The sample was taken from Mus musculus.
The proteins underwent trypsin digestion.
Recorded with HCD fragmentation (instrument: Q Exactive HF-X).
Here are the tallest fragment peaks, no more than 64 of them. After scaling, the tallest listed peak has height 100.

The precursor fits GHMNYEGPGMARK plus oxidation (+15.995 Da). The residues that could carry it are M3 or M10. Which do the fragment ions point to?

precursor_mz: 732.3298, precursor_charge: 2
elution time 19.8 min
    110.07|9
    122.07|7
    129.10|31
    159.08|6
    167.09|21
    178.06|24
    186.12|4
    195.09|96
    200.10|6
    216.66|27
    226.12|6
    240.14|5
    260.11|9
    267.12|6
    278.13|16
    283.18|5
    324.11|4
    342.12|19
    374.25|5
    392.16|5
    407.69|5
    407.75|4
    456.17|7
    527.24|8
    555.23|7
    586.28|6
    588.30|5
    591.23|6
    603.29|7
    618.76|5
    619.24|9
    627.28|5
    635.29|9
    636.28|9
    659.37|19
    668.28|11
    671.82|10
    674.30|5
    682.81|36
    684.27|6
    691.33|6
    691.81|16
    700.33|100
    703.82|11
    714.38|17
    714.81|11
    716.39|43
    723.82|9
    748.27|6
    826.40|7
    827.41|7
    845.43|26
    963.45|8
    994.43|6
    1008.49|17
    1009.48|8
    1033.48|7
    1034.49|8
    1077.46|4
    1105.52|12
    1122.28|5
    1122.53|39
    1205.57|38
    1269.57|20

GHM(ox)NYEGPGMARK, modified at M3. Fits M3, not M10: y_7 at 716.39, y_8 at 845.43 and y_10 at 1122.53.

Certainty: almost certain, 99%
Peak annotations: 110.07 = imm(H), 129.10 = y_1-H2O, 167.09 = a_2, 195.09 = b_2, 278.13 = b_3-CH4SO, 324.11 = b_3-H2O, 342.12 = b_3, 374.25 = y_3, 456.17 = b_4, 591.23 = a_5, 603.29 = y_11-CH4SO++, 619.24 = b_5, 635.29 = y_11++, 659.37 = y_6, 671.82 = y_12-CH4SO++, 684.27 = b_6-CH4SO, 700.33 = precursor-CH4SO++, 703.82 = y_12++, 716.39 = y_7, 723.82 = precursor-NH3++, 748.27 = b_6, 827.41 = y_8-H2O, 845.43 = y_8, 1008.49 = y_9, 1105.52 = y_10-NH3, 1122.53 = y_10, 1205.57 = y_11-CH4SO, 1269.57 = y_11